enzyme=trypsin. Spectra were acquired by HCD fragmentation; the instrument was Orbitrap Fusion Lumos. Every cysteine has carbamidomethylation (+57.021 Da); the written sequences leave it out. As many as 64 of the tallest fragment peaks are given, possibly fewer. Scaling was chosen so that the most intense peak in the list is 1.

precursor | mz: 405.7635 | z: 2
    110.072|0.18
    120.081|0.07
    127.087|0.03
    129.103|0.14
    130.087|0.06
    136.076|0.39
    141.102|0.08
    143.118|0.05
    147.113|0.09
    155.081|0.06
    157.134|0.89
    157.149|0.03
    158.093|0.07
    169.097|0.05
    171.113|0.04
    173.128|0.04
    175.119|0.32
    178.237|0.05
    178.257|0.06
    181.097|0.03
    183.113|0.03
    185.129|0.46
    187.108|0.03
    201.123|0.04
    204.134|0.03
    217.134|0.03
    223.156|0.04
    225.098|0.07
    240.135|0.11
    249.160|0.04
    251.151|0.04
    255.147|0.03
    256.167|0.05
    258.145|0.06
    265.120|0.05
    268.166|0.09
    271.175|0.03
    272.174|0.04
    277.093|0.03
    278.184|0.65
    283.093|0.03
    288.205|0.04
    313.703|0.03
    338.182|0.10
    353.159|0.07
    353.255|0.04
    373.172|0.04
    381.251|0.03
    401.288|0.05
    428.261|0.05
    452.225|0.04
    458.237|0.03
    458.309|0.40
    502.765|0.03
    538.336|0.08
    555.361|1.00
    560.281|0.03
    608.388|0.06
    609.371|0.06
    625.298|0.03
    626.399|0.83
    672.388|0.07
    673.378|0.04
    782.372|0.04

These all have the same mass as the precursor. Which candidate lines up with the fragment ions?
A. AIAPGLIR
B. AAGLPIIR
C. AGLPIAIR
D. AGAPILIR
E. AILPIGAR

Option A.

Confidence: very strong, 99%
Peak annotations:
127.087: int(PG-CO)
141.102: int(AP-CO)
143.118: int(GL-CO)
155.081: int(PG)
157.134: a2
158.093: y1-NH3
169.097: int(AP)
171.113: int(GL)
175.119: y1
185.129: b2
256.167: b3
268.166: int(PGL)
271.175: y2-NH3
278.184: y5++
288.205: y2
313.703: y6++
381.251: int(PGLI)
401.288: y3
458.309: y4
538.336: y5-NH3
555.361: y5
609.371: y6-NH3
626.399: y6